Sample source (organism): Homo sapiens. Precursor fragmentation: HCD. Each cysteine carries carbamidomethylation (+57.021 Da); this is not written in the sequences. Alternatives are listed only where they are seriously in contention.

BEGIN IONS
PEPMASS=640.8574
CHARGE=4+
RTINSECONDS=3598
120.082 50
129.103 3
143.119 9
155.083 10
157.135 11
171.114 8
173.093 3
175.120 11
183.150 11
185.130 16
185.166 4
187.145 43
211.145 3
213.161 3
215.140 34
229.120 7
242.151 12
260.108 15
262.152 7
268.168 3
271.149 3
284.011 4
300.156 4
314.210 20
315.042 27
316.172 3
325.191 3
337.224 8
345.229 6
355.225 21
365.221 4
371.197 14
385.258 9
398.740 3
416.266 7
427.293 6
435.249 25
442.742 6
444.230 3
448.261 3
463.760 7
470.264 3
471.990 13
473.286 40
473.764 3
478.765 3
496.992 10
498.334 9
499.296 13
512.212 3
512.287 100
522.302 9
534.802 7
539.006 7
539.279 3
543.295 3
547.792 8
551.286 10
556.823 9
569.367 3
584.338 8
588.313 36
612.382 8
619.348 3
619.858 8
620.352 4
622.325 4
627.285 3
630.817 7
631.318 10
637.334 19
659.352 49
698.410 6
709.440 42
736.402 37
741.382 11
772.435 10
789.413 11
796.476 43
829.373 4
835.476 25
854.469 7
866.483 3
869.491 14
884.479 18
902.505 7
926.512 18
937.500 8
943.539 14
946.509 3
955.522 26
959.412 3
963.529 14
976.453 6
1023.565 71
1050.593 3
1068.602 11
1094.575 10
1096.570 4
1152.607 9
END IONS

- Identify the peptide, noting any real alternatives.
  TLVLAAEEGALVAAVEPGPLADGAAVR (99%)

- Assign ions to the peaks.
  512.287: y11^2 | 1023.565: y11 | 659.352: y7 | 187.145: a2 | 473.286: y5 | 588.313: y6 | 215.140: b2 | 955.522: b10 | 435.249: y9^2 | 314.210: b3 | 926.512: y10 | 884.479: b9 | 185.130: int LA | 371.197: int EGAL | 869.491: y9 | 242.151: int GAL | 1068.602: b11 | 157.135: int LA-28 | 175.120: y1 | 183.150: int PL-28 | 551.286: int PGPLAD | 772.435: y8 | 155.083: int PG | 498.334: b5 | 1152.607: y12 | 143.119: int VA-28 | 171.114: int VA | 937.500: b10-18 | 463.760: y10^2 | 229.120: int VE | 416.266: y4 | 345.229: y3 | 427.293: b4 | 698.410: b7 | 300.156: int AVE | 365.221: int PGPL | 185.166: int LV-28 | 569.367: b6 | 211.145: int PL | 213.161: int LV | 1050.593: b11-18 | 268.168: int GPL

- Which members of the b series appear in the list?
  b2, b3, b4, b5, b6, b7, b9, b10 and b11.

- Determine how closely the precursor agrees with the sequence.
  The m/z calculates to 640.8550, so the error is +3.8 ppm.

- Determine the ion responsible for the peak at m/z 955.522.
  mz=955.522; ion=b10; description=the first 10 residues (TLVLAAEEGA), charge 1+